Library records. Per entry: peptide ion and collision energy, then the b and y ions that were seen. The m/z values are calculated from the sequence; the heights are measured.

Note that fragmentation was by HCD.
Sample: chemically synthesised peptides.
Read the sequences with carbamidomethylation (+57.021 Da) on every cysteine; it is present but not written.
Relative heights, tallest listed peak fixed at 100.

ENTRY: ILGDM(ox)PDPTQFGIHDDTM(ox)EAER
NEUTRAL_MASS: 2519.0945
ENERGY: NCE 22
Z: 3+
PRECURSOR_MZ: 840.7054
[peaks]
m/z=227.18 | I=11 | label=b2
m/z=399.22 | I=5 | label=b4
m/z=546.26 | I=13 | label=b5
m/z=560.22 | I=5 | label=y9++
m/z=645.27 | I=5 | label=y11++
m/z=718.81 | I=5 | label=y12++
m/z=758.34 | I=5 | label=b7
m/z=881.89 | I=31 | label=y15++
m/z=939.40 | I=5 | label=y16++
m/z=956.44 | I=3 | label=b9
m/z=987.93 | I=100 | label=y17++
m/z=1061.45 | I=11 | label=y18++
m/z=1118.96 | I=5 | label=y19++
m/z=1119.44 | I=5 | label=y9
m/z=1147.47 | I=44 | label=y20++
m/z=1204.01 | I=2 | label=y21++
$$$$

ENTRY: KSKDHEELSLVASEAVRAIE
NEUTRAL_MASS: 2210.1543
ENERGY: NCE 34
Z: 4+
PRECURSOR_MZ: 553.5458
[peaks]
m/z=148.06 | I=43 | label=y1
m/z=261.14 | I=4 | label=y2
m/z=294.18 | I=2 | label=y5++
m/z=329.70 | I=1 | label=y6++
m/z=344.23 | I=1 | label=b3
m/z=363.18 | I=2 | label=b6++
m/z=427.70 | I=4 | label=b7++
m/z=484.25 | I=12 | label=b8++
m/z=488.28 | I=17 | label=y4
m/z=527.76 | I=39 | label=b9++
m/z=575.30 | I=41 | label=b16+++
m/z=584.30 | I=100 | label=b10++
m/z=587.35 | I=37 | label=y5
m/z=596.32 | I=4 | label=b5
m/z=627.33 | I=5 | label=b17+++
m/z=633.84 | I=53 | label=b11++
m/z=651.01 | I=2 | label=b18+++
m/z=658.39 | I=64 | label=y6
m/z=669.36 | I=25 | label=b12++
m/z=679.39 | I=11 | label=y13++
m/z=712.87 | I=7 | label=b13++
m/z=725.36 | I=3 | label=b6
m/z=777.39 | I=2 | label=b14++
m/z=787.43 | I=21 | label=y7
m/z=854.40 | I=2 | label=b7
m/z=874.46 | I=25 | label=y8
m/z=940.50 | I=2 | label=b17++
m/z=945.50 | I=11 | label=y9
m/z=967.48 | I=3 | label=b8
m/z=976.02 | I=3 | label=b18++
m/z=1054.52 | I=4 | label=b9
m/z=1167.60 | I=5 | label=b10
m/z=1266.67 | I=2 | label=b11
$$$$

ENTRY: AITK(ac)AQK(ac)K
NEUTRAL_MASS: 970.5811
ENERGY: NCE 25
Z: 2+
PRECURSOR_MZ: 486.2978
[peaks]
m/z=147.11 | I=11 | label=y1
m/z=185.13 | I=33 | label=b2
m/z=286.18 | I=7 | label=b3
m/z=317.22 | I=9 | label=y2
m/z=343.71 | I=4 | label=y5++
m/z=394.24 | I=86 | label=y6++
m/z=445.28 | I=10 | label=y3
m/z=450.78 | I=9 | label=y7++
m/z=456.28 | I=3 | label=b4
m/z=516.31 | I=36 | label=y4
m/z=527.32 | I=4 | label=b5
m/z=686.42 | I=23 | label=y5
m/z=787.47 | I=100 | label=y6
m/z=825.48 | I=5 | label=b7
$$$$

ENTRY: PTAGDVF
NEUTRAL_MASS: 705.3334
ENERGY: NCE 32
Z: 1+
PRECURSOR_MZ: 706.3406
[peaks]
m/z=166.09 | I=4 | label=y1
m/z=199.11 | I=28 | label=b2
m/z=265.15 | I=6 | label=y2
m/z=270.14 | I=15 | label=b3
m/z=327.17 | I=12 | label=b4
m/z=442.19 | I=100 | label=b5
m/z=508.24 | I=3 | label=y5
m/z=541.26 | I=18 | label=b6
$$$$

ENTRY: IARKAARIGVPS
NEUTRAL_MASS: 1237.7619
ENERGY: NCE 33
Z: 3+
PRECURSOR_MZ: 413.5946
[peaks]
m/z=203.10 | I=58 | label=y2
m/z=341.23 | I=2 | label=b3
m/z=384.25 | I=8 | label=b7++
m/z=469.31 | I=68 | label=b9++
m/z=518.84 | I=100 | label=b10++
m/z=540.36 | I=1 | label=b5
m/z=563.35 | I=6 | label=y11++
$$$$

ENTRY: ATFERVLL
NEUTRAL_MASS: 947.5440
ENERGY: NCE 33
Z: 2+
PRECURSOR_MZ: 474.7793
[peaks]
m/z=173.09 | I=18 | label=b2
m/z=303.16 | I=2 | label=b5++
m/z=388.74 | I=4 | label=y6++
m/z=449.20 | I=3 | label=b4
m/z=500.36 | I=83 | label=y4
m/z=629.40 | I=94 | label=y5
m/z=776.47 | I=100 | label=y6
m/z=877.51 | I=7 | label=y7
$$$$

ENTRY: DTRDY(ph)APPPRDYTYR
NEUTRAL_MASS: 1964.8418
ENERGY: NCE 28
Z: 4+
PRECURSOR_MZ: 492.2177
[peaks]
m/z=175.12 | I=4 | label=y1
m/z=217.08 | I=1 | label=b2
m/z=356.51 | I=3 | label=y8+++
m/z=366.12 | I=11 | label=b5++
m/z=373.18 | I=2 | label=b3
m/z=388.86 | I=21 | label=y9+++
m/z=401.64 | I=3 | label=b6++
m/z=450.17 | I=1 | label=b7++
m/z=485.74 | I=15 | label=y7++
m/z=488.21 | I=14 | label=b4
m/z=534.27 | I=66 | label=y8++
m/z=582.79 | I=100 | label=y9++
m/z=583.93 | I=8 | label=y13+++
m/z=602.29 | I=3 | label=y4
m/z=617.61 | I=6 | label=y14+++
m/z=618.31 | I=7 | label=y10++
m/z=717.32 | I=1 | label=y5
m/z=731.24 | I=23 | label=b5
m/z=802.28 | I=24 | label=b6
$$$$